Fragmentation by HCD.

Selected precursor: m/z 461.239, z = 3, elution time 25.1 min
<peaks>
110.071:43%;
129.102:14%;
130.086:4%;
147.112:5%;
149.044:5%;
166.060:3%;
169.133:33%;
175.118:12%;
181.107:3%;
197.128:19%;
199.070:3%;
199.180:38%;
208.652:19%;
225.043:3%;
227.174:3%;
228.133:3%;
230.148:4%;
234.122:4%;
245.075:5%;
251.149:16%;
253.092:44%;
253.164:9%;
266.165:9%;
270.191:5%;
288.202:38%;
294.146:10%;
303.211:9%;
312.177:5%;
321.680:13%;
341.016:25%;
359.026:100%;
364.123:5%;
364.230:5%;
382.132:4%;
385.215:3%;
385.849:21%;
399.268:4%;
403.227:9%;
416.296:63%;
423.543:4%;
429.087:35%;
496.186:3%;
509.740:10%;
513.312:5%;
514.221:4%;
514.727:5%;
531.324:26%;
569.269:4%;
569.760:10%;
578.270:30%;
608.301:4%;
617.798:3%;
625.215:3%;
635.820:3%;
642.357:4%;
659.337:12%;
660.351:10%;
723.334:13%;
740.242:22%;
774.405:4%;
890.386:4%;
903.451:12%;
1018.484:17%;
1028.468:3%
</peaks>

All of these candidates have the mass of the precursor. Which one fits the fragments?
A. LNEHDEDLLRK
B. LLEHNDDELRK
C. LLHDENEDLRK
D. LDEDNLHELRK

Answer C: LLHDENEDLRK.

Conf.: near certain
Fragment assignments:
110.071,H immonium
129.102,y1-H2O
130.086,y1-NH3
147.112,y1
199.180,a2
208.652,y3^2
227.174,b2
266.165,y4^2
303.211,y2
321.680,y5-H2O^2
364.123,internal-HDE-H2O
364.230,b3
382.132,internal-HDE
385.215,internal-DLR
385.849,y9^3
399.268,y3-NH3
416.296,y3
423.543,y10^3
509.740,y8^2
513.312,y4-H2O
531.324,y4
569.269,y9-H2O^2
569.760,y9-NH3^2
578.270,y9^2
608.301,b5
642.357,y5-H2O
774.405,y6
903.451,y7
1018.484,y8